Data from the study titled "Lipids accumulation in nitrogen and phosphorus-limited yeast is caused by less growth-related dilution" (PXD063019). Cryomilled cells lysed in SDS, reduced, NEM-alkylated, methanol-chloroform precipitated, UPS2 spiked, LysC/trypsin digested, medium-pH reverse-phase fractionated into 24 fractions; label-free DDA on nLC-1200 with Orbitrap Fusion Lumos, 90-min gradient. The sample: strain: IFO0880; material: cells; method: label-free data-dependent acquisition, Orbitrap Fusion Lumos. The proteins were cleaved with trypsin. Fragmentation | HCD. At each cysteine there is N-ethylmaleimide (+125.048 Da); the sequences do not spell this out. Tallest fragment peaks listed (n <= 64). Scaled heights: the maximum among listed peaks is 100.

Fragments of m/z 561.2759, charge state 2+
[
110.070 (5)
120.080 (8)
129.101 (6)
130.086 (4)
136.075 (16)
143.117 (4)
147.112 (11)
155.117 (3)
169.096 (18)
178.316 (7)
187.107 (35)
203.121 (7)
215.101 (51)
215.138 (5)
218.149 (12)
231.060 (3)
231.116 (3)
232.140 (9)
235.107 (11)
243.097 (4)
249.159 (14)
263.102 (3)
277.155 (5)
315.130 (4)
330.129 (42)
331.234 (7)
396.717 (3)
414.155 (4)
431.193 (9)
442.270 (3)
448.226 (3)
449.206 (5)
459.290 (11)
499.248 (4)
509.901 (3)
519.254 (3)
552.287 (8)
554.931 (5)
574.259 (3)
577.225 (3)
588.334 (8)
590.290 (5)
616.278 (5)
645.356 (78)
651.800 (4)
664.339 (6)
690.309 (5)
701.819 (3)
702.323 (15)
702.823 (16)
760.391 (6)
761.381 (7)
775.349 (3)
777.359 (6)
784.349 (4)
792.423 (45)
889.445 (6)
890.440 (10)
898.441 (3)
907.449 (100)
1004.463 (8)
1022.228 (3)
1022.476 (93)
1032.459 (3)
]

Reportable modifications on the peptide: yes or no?
Negative.

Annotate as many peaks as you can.
147.112 → y1 +K
218.149 → y2 +A
331.234 → y3 +L
459.290 → y4 +Q
588.334 → y5 +E
645.356 → y6 +G
792.423 → y7 +F
396.717 → y7^2
907.449 → y8 +D
1022.476 → y9 +D
215.101 → b2 +VD
330.129 → b3 +D
129.101 → y1-H2O
130.086 → y1-NH3
442.270 → y4-NH3
889.445 → y8-H2O
1004.463 → y9-H2O
187.107 → a2
231.060 → int DD
235.107 → int DF-CO
263.102 → int DF
315.130 → int GEQ
120.080 → F immonium

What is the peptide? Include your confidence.
VDDFGEQLAK
Match probability: 0.99

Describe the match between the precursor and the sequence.
A theoretical m/z of 561.2773 puts the error at -2.5 ppm.